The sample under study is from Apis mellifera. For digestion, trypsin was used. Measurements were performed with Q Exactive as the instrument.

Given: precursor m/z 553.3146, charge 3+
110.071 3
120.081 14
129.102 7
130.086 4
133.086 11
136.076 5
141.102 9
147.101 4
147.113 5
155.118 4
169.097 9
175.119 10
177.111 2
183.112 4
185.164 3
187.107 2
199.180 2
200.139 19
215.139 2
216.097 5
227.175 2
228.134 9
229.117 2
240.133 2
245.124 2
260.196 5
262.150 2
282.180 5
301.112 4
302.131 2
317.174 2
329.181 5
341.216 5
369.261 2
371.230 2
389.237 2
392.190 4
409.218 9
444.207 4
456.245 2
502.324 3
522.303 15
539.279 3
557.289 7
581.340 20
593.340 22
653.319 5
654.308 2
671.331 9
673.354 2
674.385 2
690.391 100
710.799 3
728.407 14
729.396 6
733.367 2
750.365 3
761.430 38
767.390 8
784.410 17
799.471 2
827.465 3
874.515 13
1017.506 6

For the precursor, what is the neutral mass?
A neutral mass of 1656.922 Da follows from (m/z − 1.00728) × 3.

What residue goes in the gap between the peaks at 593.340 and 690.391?
The step is 97.051; proline (P) has residue mass 97.053 and matches it.

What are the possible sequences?
NILDTNLLAPAIFSR (firm)

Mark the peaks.
120.081 immonium F
141.102 internal-AP-CO
169.097 internal-AP
175.119 y1
199.180 internal-IL-CO
200.139 a2
216.097 internal-TN
227.175 internal-IL
228.134 b2
229.117 internal-LD
240.133 internal-APA
245.124 y2-NH3
262.150 y2
282.180 internal-LAP
329.181 internal-TNL
341.216 b3
392.190 y3-NH3
409.218 y3
444.207 internal-LDTN
456.245 b4
522.303 y4
539.279 b5-H2O
557.289 b5
593.340 y5
653.319 b6-H2O
654.308 b6-NH3
671.331 b6
673.354 y6-NH3
690.391 y6
761.430 y7
767.390 b7-NH3
784.410 b7
874.515 y8

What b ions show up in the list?
b2, b3, b4, b5, b6 and b7.